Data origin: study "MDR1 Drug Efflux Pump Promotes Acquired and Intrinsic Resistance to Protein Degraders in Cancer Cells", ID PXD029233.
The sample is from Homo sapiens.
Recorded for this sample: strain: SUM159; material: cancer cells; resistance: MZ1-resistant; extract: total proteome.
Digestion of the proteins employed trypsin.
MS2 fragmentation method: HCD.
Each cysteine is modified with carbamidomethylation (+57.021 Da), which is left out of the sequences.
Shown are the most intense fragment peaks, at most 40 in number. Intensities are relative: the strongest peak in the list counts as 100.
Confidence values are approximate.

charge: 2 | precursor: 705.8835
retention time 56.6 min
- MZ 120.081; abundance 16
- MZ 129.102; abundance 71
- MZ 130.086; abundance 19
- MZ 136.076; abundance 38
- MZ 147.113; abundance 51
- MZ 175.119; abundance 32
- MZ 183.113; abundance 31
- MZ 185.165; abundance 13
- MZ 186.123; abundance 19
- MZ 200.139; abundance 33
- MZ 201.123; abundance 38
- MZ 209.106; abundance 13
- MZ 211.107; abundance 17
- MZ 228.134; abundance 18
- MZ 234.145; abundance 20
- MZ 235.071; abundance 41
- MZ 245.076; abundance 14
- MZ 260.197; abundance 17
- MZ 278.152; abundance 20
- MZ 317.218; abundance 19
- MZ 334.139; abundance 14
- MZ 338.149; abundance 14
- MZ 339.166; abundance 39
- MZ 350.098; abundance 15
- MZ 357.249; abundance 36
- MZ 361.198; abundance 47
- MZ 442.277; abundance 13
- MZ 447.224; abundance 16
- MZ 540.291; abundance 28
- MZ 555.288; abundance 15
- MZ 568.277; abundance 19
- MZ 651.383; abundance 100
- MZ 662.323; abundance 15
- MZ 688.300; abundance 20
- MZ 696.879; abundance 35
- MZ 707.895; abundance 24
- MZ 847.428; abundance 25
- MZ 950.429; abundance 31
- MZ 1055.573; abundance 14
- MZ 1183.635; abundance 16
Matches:
* QVQLQQEAEPLK (confidence 90%)
Mods: none
Error: +0.7 ppm
Cleavages seen: 5 of 11
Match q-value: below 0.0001
Matched peaks:
- y1-H2O, 129.10
- y1-NH3, 130.09
- y1, 147.11
- a2, 200.14
- b2-NH3, 211.11
- b2, 228.13
- y2, 260.20
- b3-NH3, 339.17
- y3, 357.25
- parent-H2O²⁺, 696.88
- y9, 1055.57
- y10, 1183.64